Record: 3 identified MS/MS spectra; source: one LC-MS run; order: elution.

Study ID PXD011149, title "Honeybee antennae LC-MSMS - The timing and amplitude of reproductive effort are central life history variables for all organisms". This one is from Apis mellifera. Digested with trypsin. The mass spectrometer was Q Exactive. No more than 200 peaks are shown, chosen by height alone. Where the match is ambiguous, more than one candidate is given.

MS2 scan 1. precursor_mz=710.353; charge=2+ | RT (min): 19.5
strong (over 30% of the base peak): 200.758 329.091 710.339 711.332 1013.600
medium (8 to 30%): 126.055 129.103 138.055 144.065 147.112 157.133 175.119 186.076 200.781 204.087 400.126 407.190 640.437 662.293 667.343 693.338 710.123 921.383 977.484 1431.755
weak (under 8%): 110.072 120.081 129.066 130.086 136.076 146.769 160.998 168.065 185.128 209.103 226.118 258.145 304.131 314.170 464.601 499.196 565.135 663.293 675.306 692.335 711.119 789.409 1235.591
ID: AIEESTKEELDR
Estimated confidence: fairly confident, 90%
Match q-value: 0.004; Protein: Phosphatidylinositol transfer protein alpha isoform (552183, A0A7M7RA53); Observed mass: 1418.691 Da; Residues whose order the peaks leave open: A1-I2, S5-T6, K7-D11
Fragment assignments: 175.119 [y(1)], 789.409 [y(6)], 977.484 [y(8)], 185.128 [b(2)], 314.170 [b(3)], 157.133 [a(2)]

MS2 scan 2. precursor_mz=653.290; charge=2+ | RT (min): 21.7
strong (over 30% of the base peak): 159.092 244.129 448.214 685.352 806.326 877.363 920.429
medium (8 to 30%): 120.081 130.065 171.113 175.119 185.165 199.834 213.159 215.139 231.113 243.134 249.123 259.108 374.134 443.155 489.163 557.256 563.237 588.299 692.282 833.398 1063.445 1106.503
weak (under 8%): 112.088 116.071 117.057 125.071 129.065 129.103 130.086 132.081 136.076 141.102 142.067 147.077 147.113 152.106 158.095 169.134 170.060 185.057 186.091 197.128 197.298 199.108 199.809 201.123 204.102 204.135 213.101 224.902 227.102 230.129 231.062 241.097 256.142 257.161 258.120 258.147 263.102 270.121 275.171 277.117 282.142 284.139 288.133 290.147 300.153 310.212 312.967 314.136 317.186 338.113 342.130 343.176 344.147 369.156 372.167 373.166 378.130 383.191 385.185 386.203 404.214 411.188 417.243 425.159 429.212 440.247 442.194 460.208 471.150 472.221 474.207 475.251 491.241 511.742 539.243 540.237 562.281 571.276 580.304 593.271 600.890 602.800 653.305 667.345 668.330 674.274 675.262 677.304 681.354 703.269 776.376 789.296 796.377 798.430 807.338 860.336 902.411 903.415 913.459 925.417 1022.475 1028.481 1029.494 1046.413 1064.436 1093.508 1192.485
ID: LEWANEDGTDR
Estimated confidence: confident, 99%
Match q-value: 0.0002; Protein: LOW QUALITY PROTEIN: nidogen-2 (LOC408797, A0A7M7L2C4); Observed mass: 1304.565 Da; Residues whose order the peaks leave open: G8-T9
Fragment assignments: 175.119 [y(1)], 290.147 [y(2)], 448.214 [y(4)], 563.237 [y(5)], 692.282 [y(6)], 806.326 [y(7)], 877.363 [y(8)], 1063.445 [y(9)], 1192.485 [y(10)], 243.134 [b(2)], 429.212 [b(3)], 674.274 [y(6)-H2O], 675.262 [y(6)-NH3], 789.296 [y(7)-NH3], 860.336 [y(8)-NH3], 1046.413 [y(9)-NH3], 215.139 [a(2)], 372.167 [int WAN], 112.088 [immonium R-NH3], 159.092 [immonium W]
Likely interfering peptide: EFDDLPPSEQK (2+, m/z 652.80): 147.113 [y(1)], 275.171 [y(2)], 277.117 [b(2)], 404.214 [y(3)], 588.299 [y(5)], 685.352 [y(6)], 798.430 [y(7)], 913.459 [y(8)], 1028.481 [y(9)]

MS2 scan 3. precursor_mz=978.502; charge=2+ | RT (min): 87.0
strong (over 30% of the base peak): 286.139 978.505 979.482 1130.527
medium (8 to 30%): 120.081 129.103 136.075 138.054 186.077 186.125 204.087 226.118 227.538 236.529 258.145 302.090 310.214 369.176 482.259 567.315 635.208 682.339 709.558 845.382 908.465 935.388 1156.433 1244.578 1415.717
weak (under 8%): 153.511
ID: DGILTIVNPSTYDSGIYK
Estimated confidence: fairly confident, 90%
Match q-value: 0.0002; Protein: Basement membrane-specific heparan sulfate proteoglycan core protein isoform X32 (LOC409722, A0A7M7MMJ1); Observed mass: 1954.989 Da; Residues whose order the peaks leave open: D1-I3, L4-V7, P9-Y12, S14-K18
Fragment assignments: 567.315 [y(5)], 682.339 [y(6)], 1130.527 [y(10)], 1244.578 [y(11)], 286.139 [b(3)], 129.103 [y(1)-H2O], 482.259 [b(5)-H2O], 258.145 [a(3)], 978.505 [p²⁺], 136.075 [immonium Y]